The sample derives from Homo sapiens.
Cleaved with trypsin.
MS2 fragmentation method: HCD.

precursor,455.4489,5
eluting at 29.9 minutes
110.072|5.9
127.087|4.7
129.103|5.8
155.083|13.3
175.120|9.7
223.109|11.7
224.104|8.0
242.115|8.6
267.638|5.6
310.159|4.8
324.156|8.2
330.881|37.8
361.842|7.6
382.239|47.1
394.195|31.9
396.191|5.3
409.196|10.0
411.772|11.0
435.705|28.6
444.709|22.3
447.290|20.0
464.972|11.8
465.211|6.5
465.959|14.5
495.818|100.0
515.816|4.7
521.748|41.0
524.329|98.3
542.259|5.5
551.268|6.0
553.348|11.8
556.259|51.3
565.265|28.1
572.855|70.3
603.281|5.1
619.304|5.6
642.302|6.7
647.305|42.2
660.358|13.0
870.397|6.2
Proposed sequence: HRDTHPGSPGSPGPALRPLPAR
How sure: 99%
Chemical formula: C98H157N35O28
Theoretical neutral mass: 2272.1937 Da
Precursor error: +6.3 ppm
Bonds covered: 11 of 21
Neutral mass: 2272.208 Da
Matched peaks:
* 175.12 = y1
* 553.35 = y5
* 411.77 = y7^2+
* 447.29 = y8^2+
* 495.82 = y9^2+
* 330.88 = y9^3+
* 524.33 = y10^2+
* 572.86 = y11^2+
* 382.24 = y11^3+
* 409.20 = b3
* 647.31 = b5
* 324.16 = b5^2+
* 444.71 = b8^2+
* 521.75 = b10^2+
* 565.27 = b11^2+
* 642.30 = b13^2+
* 515.82 = y10-NH3^2+
* 870.40 = b8-H2O
* 435.71 = b8-H2O^2+
* 556.26 = b11-H2O^2+
* 127.09 = internal-PG-CO
* 155.08 = internal-PG
* 224.10 = internal-PGS-H2O
* 242.12 = internal-PGS
* 396.19 = internal-PGSPG
* 110.07 = immonium H